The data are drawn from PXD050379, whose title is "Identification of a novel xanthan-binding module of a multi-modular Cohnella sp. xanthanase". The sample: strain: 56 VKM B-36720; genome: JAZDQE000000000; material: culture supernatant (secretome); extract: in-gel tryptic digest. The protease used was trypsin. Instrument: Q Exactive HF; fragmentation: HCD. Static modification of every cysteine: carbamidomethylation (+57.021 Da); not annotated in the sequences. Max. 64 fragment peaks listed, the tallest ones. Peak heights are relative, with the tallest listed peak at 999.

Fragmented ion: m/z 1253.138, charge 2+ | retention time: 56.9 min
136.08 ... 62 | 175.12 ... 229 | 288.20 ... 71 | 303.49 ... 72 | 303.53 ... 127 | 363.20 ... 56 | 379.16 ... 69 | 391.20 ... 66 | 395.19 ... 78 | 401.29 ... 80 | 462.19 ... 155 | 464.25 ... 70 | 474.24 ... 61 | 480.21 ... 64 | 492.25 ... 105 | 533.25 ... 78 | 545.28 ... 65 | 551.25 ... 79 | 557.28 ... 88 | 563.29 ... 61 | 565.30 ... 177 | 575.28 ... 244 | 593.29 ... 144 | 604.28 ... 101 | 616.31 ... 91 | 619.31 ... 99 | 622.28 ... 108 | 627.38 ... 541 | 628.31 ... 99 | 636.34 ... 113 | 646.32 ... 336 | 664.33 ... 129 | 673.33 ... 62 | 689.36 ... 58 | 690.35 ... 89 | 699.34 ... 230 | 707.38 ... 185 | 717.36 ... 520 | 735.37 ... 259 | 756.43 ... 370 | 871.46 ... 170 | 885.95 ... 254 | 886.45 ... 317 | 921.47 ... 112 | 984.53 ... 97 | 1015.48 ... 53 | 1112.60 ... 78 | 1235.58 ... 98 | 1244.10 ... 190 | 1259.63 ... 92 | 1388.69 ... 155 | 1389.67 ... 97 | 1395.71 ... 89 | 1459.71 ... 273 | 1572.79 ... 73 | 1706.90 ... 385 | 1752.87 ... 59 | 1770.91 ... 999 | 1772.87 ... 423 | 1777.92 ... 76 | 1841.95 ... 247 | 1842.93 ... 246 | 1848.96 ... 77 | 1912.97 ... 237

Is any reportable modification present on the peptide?
Yes, it is modified: oxidation on M14.

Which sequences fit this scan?
1) TTGYGIAAPTLAEM[+15.9949]QLDEPELIR 0.99

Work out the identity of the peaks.
imm Y 136.08
y(1) 175.12
y(2) 288.20
internal TGYG 379.16
internal GYGI 391.20
y(3) 401.29
b(5)-H2O 462.19
b(5) 480.21
a(6) 565.30
b(6)-H2O 575.28
b(6) 593.29
y(5) 627.38
a(7) 636.34
b(7)-H2O 646.32
b(7) 664.33
a(8) 707.38
b(8)-H2O 717.36
b(8) 735.37
y(6) 756.43
y(7) 871.46
y(15)++ 885.95
y(15)++ isotope 886.45
y(16)++ 921.47
y(8) 984.53
y(9) 1112.60
y(10) 1259.63
y(11) 1388.69
y(12)-CH4SO 1395.71
y(12) 1459.71
y(13) 1572.79
y(15)-CH4SO 1706.90
y(15)-H2O 1752.87
y(15) 1770.91
y(17) 1912.97

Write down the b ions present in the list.
b5, b6, b7 and b8.